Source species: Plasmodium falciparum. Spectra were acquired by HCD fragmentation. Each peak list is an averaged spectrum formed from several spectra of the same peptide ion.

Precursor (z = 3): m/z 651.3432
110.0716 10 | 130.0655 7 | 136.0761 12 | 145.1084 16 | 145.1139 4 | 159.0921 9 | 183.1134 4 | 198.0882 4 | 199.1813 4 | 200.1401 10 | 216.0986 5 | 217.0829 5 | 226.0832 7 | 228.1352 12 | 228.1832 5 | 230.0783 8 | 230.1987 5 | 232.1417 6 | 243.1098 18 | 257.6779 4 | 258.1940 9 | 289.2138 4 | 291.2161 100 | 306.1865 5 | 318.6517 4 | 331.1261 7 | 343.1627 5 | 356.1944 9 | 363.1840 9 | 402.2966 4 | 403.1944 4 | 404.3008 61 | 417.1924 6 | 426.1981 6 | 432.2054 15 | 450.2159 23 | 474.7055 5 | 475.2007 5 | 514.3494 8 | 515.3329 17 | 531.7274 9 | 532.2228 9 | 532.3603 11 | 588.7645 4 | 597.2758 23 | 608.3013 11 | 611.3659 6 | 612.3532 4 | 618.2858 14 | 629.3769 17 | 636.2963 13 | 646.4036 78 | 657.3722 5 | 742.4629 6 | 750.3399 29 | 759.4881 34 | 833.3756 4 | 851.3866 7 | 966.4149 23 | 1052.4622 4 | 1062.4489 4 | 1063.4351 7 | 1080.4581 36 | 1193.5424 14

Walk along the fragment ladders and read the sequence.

With m/z 651.3432 and charge 3+, the precursor has a neutral mass of 1951.008 Da.

Take water plus a proton (19.018) as the start and read the y series from the C-terminus:
y1 291.2161: +272.1983 = K(+144.10)
y2 404.3008: +113.0847 = L/I
y3 532.3603: +128.0595 = Q
y4 646.4036: +114.0433 = N
y5 759.4881: +113.0845 = L/I
What remains between the final y ion and the whole peptide (MH+)? 1192.53 = a gap of unknown composition

b-ion series, N-terminus onward, starting at 1.007 (a proton):
b1 232.1417: +231.1344 = S with the terminal +144.10
b2 363.1840: +131.0423 = M
b3 450.2159: +87.0319 = S
b4 636.2963: +186.0804 = W
b5 750.3399: +114.0436 = N
b6 851.3866: +101.0467 = T
b7 966.4149: +115.0283 = D
b8 1080.4581: +114.0432 = N
b9 1193.5424: +113.0843 = L/I

Answer: the peptide is (itraq4)-SMSWNTDNLINQIK(itraq4), with calculated mass 1951.008 Da. These steps cannot tell L from I.

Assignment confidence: firm
Identified fragments: 291.22 y1, 646.40 y4, 404.30 y2, 1080.46 b8, 759.49 y5, 750.34 b5, 450.22 b3, 966.41 b7, 243.11 internal NQ, 515.33 y3-17, 629.38 y4-17, 145.11 cleaved tag, 432.21 b3-18, 1193.54 b9, 618.29 b4-18, 636.30 b4, 228.14 internal NL, 532.36 y3, 608.30 a4, 200.14 internal NL-28, 356.19 internal INQ, 363.18 b2, 159.09 immonium W, 514.35 y3-18, 230.08 internal DN, 331.13 internal NTD, 1063.44 b8-17, 851.39 b6, 232.14 b1, 742.46 y5-17, 217.08 internal TD, 216.10 internal NT, 343.16 internal DNL, 198.09 internal NT-18, 833.38 b6-18, 1062.45 b8-18, 1052.46 a8